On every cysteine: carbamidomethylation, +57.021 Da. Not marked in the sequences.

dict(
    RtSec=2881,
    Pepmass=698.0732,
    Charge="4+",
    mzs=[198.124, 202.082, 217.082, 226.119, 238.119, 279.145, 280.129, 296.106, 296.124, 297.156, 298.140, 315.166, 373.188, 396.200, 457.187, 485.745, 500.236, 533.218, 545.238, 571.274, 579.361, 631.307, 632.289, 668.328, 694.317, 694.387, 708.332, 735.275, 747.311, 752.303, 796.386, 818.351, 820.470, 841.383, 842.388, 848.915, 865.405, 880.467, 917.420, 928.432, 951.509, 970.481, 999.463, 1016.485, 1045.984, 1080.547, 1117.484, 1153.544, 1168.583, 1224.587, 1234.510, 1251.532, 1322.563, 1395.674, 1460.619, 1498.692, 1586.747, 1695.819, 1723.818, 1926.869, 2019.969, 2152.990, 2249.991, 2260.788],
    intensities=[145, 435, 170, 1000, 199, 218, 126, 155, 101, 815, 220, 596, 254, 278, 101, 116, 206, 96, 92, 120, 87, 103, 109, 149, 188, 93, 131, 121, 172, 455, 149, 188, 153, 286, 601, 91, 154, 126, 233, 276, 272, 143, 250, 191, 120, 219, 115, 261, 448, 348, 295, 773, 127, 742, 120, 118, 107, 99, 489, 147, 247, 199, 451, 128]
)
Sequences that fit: {"NSIPQFCVDAVVHAPHGAHPAQCYN": 0.90}
Mass error: +1.4 ppm
Matched intensity: 37%
Bond coverage: 7 of 24
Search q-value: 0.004
Source protein: CoA transferase subunit A (FUT82_03415, A0AAE6M768)
Position in protein: 229-253
Observed mass: 2788.264 Da
Cleavage: one end was not made by the enzyme
Order not fixed by the main ion series: N1-S2, P4-Q5, F6-H13, P15-H19, P20-C23, Y24-N25
Ion assignments: 297.156: b(3)-18, 1251.532: y(11), 315.166: b(3), 752.303: y(6), 2249.991: y(20), 202.082: b(2), 1234.510: y(11)-17, 928.432: b(8)-18, 373.188: internal-PQF, 2019.969: b(19)-18, 298.140: b(3)-17, 500.236: internal-PHGAH, 747.311: internal-PQFCVD, 1322.563: y(12), 735.275: y(6)-17, 632.289: internal-PQFCV, 296.124: y(2), 457.187: internal-PAQC, 533.218: internal-PQFC

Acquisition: Sample conditions: organism: Treponema phagedenis; material: cell pellet. Enzymatic digestion was performed using trypsin. The measurements were made on Q Exactive.